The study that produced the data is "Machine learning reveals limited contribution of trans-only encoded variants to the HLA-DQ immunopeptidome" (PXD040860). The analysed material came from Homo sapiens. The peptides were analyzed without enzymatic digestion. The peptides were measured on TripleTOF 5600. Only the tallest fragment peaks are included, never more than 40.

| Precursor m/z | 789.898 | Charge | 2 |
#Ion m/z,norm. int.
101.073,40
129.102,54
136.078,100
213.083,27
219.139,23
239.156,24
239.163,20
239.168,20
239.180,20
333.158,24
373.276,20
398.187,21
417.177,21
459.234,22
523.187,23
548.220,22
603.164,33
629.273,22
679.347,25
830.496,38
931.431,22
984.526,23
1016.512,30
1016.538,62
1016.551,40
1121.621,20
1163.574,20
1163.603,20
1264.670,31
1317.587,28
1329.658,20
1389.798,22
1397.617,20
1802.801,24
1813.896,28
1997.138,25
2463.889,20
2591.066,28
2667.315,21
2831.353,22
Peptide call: DAQTFADWGVDLLK (probable, 90%)
Mods: none | Chemical formula: C72H107N17O23 | Matched intensity: 24% | Protein match: Alpha-galactosidase A (GLA, P06280) | Protein positions: 155-168 | Species: Homo sapiens | Precursor neutral mass: 1577.781 Da | Residues the ladder does not order: D1-Q3, A6-D7, W8-D11, L12-K14
Annotation: 1016.538 [y9+], 129.102 [y1-H2O+], 101.073 [immonium Q], 830.496 [y7+], 1264.670 [y11+], 1163.603 [y10+], 373.276 [y3+]